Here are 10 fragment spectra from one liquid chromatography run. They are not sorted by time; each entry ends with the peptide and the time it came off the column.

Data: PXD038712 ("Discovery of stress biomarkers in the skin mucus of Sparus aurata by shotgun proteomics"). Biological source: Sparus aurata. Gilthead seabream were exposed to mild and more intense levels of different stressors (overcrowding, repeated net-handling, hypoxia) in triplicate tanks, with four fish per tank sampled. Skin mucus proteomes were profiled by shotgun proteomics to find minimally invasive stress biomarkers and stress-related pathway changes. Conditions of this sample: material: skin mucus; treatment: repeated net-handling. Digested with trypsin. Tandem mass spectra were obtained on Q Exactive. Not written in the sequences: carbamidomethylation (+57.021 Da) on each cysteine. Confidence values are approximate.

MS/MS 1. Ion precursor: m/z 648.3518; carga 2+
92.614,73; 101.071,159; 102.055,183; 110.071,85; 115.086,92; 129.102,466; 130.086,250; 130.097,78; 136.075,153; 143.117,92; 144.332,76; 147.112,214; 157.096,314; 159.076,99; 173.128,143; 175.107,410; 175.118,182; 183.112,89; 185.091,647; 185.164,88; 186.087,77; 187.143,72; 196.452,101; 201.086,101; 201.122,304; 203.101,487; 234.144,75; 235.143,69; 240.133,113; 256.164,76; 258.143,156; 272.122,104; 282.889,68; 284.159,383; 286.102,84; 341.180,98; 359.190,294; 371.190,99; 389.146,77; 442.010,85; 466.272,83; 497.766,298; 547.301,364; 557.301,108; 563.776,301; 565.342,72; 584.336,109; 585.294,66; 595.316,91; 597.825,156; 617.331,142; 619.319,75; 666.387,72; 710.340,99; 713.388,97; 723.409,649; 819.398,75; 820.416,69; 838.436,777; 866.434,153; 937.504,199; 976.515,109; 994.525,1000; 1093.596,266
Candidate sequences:
- TTVGVDGTVYRK - 0.99
Identified fragments: y(1)-H2O = 129.102, y(1)-NH3 = 130.086, imm Y = 136.075, y(1) = 147.112, internal VG = 157.096, internal GT = 159.076, internal TV-CO = 173.128, a(2) = 175.107, internal TV-H2O = 183.112, b(2)-H2O = 185.091, internal TV = 201.122, b(2) = 203.101, internal TVG-H2O = 240.133, internal VGV = 256.164, internal TVG = 258.143, internal GVD = 272.122, b(3)-H2O = 284.159, b(4)-H2O = 341.180, b(4) = 359.190, internal VGVD = 371.190, y(3) = 466.272, y(9) 2+ = 497.766, y(10) 2+ = 547.301, y(4) = 565.342, y(11) 2+ = 597.825, y(5) = 666.387, y(6) = 723.409, y(7) = 838.436, y(8) = 937.504, y(9)-H2O = 976.515, y(9) = 994.525, y(10) = 1093.596
Elution time: 29.4 minutes

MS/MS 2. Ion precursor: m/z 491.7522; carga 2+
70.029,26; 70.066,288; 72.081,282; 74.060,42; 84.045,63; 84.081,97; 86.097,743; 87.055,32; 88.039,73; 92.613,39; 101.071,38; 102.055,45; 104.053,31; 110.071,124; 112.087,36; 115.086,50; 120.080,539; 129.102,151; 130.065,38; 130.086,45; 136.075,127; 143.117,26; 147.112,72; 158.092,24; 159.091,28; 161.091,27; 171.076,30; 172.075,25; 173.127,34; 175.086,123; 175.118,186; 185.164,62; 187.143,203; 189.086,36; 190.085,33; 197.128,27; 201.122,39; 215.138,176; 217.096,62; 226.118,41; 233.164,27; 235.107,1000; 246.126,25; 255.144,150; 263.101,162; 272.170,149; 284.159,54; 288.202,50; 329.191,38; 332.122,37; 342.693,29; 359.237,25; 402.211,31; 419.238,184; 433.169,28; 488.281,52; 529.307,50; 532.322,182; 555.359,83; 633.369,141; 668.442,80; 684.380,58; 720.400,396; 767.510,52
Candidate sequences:
- DFSTLFPR - 0.99
Identified fragments: imm P = 70.066, imm T = 74.060, imm L/I = 86.097, a(1) = 88.039, imm R-NH3 = 112.087, imm F = 120.080, y(1)-NH3 = 158.092, internal ST-CO = 161.091, internal ST-H2O = 171.076, y(1) = 175.118, internal TL-CO = 187.143, internal ST = 189.086, internal TL-H2O = 197.128, internal TL = 215.138, a(2) = 235.107, y(2)-NH3 = 255.144, b(2) = 263.101, y(2) = 272.170, b(3)-H2O = 332.122, y(3)-NH3 = 402.211, y(3) = 419.238, b(4)-H2O = 433.169, y(4) = 532.322, y(5) = 633.369, y(6) = 720.400
Elution time: 115.4 minutes

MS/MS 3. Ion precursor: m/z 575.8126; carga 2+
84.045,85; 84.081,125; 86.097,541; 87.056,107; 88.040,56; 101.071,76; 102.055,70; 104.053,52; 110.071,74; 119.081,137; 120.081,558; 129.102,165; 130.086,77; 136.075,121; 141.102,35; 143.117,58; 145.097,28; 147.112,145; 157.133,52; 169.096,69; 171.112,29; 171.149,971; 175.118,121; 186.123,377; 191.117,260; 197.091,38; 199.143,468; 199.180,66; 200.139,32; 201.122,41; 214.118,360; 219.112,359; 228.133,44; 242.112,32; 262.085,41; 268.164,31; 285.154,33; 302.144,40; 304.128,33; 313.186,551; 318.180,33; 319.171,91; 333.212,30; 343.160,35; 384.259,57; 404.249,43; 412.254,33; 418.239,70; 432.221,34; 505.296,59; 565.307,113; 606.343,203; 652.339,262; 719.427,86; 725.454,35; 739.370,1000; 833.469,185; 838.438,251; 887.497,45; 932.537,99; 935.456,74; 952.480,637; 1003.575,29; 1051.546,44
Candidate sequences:
- VVNVSSFVGSR - 0.99
Identified fragments: imm N = 87.056, imm F = 120.081, a(2) = 171.149, y(1) = 175.118, internal VN-CO = 186.123, b(2) = 199.143, internal VN = 214.118, y(3)-NH3 = 302.144, b(3) = 313.186, y(3) = 319.171, a(4) = 384.259, b(4) = 412.254, y(4) = 418.239, y(5) = 565.307, y(6) = 652.339, y(7) = 739.370, y(8) = 838.438, y(9)-NH3 = 935.456, y(9) = 952.480, y(10) = 1051.546
Elution time: 74.0 minutes

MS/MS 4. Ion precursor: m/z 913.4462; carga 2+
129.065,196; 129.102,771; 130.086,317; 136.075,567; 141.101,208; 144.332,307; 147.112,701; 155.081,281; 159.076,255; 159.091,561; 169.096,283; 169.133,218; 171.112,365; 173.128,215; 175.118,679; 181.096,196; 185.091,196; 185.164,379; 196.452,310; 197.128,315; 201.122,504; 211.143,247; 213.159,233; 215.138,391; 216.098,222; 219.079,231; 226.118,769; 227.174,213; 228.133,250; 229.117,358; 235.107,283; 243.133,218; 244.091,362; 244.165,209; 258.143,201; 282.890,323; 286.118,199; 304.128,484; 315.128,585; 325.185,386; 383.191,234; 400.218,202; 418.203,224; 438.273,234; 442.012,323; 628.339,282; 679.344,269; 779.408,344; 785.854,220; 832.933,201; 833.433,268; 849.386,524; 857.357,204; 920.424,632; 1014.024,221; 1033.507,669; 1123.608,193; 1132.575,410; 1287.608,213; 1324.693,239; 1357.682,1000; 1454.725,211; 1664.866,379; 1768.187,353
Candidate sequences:
- FSSFPQVLASCALEGGR - 0.99
Identified fragments: y(1) = 175.118, b(2) = 235.107, internal EGG = 244.091, b(3)-H2O = 304.128, internal PQV = 325.185, y(4) = 418.203, internal PQVL = 438.273, y(13) 2+ = 679.344, y(8) = 849.386, y(9) = 920.424, y(10) = 1033.507, y(11) = 1132.575, y(13) = 1357.682
Elution time: 134.4 minutes

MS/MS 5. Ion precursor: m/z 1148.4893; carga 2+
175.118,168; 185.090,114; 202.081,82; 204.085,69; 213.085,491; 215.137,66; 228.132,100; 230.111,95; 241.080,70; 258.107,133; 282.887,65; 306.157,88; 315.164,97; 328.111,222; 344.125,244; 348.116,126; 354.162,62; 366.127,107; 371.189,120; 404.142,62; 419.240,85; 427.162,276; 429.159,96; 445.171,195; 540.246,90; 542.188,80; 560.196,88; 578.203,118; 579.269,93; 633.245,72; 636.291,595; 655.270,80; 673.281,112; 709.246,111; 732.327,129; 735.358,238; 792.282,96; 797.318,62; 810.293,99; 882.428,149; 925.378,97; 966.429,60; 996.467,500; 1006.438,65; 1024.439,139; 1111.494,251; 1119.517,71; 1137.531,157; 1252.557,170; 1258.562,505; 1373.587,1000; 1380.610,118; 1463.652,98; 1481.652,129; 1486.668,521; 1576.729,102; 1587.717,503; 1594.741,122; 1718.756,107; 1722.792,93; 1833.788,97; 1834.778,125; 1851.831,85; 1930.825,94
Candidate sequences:
- YSDPDMTIDFDNFVGCLMR - 0.99
Identified fragments: y(1) = 175.118, internal DP-CO = 185.090, internal DP = 213.085, internal TI = 215.137, y(2) = 306.157, internal DPD = 328.111, internal PDM = 344.125, b(3)-H2O = 348.116, b(3) = 366.127, y(3) = 419.240, b(4)-H2O = 445.171, b(5)-H2O = 560.196, b(5) = 578.203, y(4) = 579.269, y(5) = 636.291, internal PDMTID = 673.281, b(6) = 709.246, y(6) = 735.358, b(7)-H2O = 792.282, b(7) = 810.293, y(7) = 882.428, y(8) = 996.467, y(9) = 1111.494, y(10) = 1258.562, y(11) = 1373.587, y(12) = 1486.668, y(13) = 1587.717, y(14) = 1718.756, y(15) = 1833.788, y(15) isotope = 1834.778, y(16) = 1930.825
Probably co-isolated: EENVGMHQVLDQTLQELNSL (2+, m/z 1149.06): b(7) = 797.318, b(8) = 925.378, b(9) = 1024.439, b(10) = 1137.531, b(11) = 1252.557, b(12) = 1380.610, b(13) = 1481.652, b(14) = 1594.741, b(15) = 1722.792, b(16) = 1851.831
Elution time: 149.2 minutes

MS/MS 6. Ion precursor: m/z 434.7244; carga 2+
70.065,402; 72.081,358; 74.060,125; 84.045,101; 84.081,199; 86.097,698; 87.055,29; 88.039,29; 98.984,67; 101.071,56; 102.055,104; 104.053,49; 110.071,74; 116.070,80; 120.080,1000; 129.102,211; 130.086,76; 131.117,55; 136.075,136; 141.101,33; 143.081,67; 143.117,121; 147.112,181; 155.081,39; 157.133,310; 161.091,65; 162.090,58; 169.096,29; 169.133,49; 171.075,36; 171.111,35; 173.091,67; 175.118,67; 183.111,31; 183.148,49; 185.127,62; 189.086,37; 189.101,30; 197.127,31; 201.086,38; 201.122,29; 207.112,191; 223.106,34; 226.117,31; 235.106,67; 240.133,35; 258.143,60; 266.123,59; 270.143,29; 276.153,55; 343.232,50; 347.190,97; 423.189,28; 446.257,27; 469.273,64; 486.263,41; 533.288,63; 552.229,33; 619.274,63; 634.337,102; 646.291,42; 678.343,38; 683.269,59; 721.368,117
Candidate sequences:
- FSTSVAEK - 0.99
Identified fragments: imm V = 72.081, imm T = 74.060, imm E-H2O = 84.045, imm K-NH3 = 84.081, imm E = 102.055, imm F = 120.080, y(1)-H2O = 129.102, y(1)-NH3 = 130.086, y(1) = 147.112, a(2) = 207.112, b(2) = 235.106, y(2)-H2O = 258.143, y(2) = 276.153, y(3) = 347.190, b(4) = 423.189, y(4) = 446.257, y(5) = 533.288, y(6) = 634.337, y(7) = 721.368
Elution time: 24.2 minutes

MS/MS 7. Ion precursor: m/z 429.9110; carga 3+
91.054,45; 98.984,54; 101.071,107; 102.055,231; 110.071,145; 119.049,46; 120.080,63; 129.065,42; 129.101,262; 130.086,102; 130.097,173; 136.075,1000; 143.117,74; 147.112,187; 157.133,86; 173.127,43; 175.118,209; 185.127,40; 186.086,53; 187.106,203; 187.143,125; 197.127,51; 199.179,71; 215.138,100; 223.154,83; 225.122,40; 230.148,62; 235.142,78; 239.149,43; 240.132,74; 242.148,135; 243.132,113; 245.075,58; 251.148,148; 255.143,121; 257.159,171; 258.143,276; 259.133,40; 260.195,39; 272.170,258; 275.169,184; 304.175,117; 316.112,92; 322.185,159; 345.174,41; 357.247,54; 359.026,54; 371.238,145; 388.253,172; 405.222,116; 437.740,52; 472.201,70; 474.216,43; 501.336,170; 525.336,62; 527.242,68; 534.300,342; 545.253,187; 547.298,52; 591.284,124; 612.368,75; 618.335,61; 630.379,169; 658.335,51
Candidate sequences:
- TKDEALELIQK - 0.99
Identified fragments: imm Q = 101.071, imm E = 102.055, y(1)-H2O = 129.101, y(1)-NH3 = 130.086, y(1) = 147.112, b(2) = 230.148, y(2)-H2O = 257.159, y(2)-NH3 = 258.143, y(2) = 275.169, internal DEA = 316.112, b(3) = 345.174, y(3) = 388.253, b(4) = 474.216, y(4) = 501.336, b(5)-H2O = 527.242, b(5) = 545.253, y(5)-H2O = 612.368, y(5) = 630.379, b(6) = 658.335
Probably co-isolated: HLAPDGYYVPR (3+, m/z 429.89): y(1) = 175.118, b(2) = 251.148, y(2) = 272.170, b(3) = 322.185, y(3) = 371.238, y(4) = 534.300, b(6) = 591.284
Elution time: 60.0 minutes

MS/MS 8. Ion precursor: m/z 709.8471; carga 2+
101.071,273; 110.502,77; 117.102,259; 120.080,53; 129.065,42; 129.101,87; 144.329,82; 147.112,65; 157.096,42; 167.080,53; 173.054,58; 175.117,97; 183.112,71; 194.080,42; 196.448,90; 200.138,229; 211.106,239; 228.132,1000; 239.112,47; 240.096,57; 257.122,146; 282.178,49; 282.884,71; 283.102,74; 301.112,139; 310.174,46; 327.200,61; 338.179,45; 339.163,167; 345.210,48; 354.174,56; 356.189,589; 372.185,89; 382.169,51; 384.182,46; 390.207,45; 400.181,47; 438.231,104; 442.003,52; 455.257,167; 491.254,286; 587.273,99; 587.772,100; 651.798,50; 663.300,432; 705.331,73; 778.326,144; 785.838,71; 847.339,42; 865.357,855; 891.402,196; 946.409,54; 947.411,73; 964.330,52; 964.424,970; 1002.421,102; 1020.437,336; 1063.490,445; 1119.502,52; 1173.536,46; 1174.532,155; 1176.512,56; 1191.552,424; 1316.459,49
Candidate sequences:
- VQQVVSDGDTQSR - 0.99
Identified fragments: imm Q = 101.071, internal DG = 173.054, y(1) = 175.117, a(2) = 200.138, b(2)-NH3 = 211.106, b(2) = 228.132, internal QQ = 257.122, internal QVV = 327.200, b(3)-H2O = 338.179, b(3)-NH3 = 339.163, b(3) = 356.189, y(3) = 390.207, b(4)-NH3 = 438.231, b(4) = 455.257, y(4) = 491.254, y(11)-H2O 2+ = 587.273, y(11)-H2O 2+ isotope = 587.772, y(12)-NH3 2+ = 651.798, y(6) = 663.300, y(7) = 778.326, y(8)-H2O = 847.339, y(8) = 865.357, y(9)-H2O = 946.409, y(9) = 964.424, y(10) = 1063.490, y(11)-H2O = 1173.536, y(11)-NH3 = 1174.532, y(11) = 1191.552
Elution time: 22.0 minutes

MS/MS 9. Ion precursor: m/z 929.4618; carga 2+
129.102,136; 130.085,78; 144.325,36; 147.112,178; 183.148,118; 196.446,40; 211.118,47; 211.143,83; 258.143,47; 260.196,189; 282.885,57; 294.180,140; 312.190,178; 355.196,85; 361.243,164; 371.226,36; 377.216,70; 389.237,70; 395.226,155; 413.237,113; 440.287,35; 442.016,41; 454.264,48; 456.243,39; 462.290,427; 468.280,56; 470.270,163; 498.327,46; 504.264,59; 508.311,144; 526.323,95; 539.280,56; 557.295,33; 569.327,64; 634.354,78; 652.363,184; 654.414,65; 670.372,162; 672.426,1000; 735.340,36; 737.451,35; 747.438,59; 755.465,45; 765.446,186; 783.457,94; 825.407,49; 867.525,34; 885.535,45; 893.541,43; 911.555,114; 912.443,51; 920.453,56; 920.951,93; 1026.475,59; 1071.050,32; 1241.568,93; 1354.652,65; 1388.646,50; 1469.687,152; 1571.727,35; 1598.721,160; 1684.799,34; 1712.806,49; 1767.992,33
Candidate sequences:
- ARLEPEESNSQLDELK - 0.99
Identified fragments: y(1)-H2O = 129.102, y(1)-NH3 = 130.085, y(1) = 147.112, b(2)-NH3 = 211.118, y(2) = 260.196, y(3)-H2O = 371.226, y(3) = 389.237, b(4) = 470.270, y(4) = 504.264, b(13) 2+ = 735.340, b(7) = 825.407, b(8) = 912.443, precursor-H2O 2+ = 920.453, precursor-NH3 2+ = 920.951, b(9) = 1026.475, b(11) = 1241.568, b(12) = 1354.652, y(12) = 1388.646, b(13) = 1469.687, b(14) = 1598.721
Elution time: 58.9 minutes

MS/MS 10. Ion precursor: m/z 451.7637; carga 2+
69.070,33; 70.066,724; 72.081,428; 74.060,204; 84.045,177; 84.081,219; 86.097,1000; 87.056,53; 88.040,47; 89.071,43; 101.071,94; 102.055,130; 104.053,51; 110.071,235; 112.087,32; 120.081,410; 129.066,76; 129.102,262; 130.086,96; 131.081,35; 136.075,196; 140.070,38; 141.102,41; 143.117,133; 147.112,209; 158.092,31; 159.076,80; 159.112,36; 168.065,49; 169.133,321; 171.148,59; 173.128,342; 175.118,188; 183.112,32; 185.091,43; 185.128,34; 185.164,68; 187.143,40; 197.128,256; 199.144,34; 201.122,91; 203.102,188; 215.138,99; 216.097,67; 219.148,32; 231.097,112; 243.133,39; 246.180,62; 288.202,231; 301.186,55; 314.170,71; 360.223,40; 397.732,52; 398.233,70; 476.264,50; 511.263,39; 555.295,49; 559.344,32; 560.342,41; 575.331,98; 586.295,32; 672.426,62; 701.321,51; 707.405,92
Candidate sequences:
- TELAELVK - 0.99
Identified fragments: imm V = 72.081, a(1) = 74.060, imm E-H2O = 84.045, imm K-NH3 = 84.081, imm L/I = 86.097, imm E = 102.055, y(1)-H2O = 129.102, y(1)-NH3 = 130.086, y(1) = 147.112, a(2) = 203.102, b(2) = 231.097, y(2) = 246.180, internal ELA = 314.170, y(5) = 559.344, y(6) = 672.426
Elution time: 62.9 minutes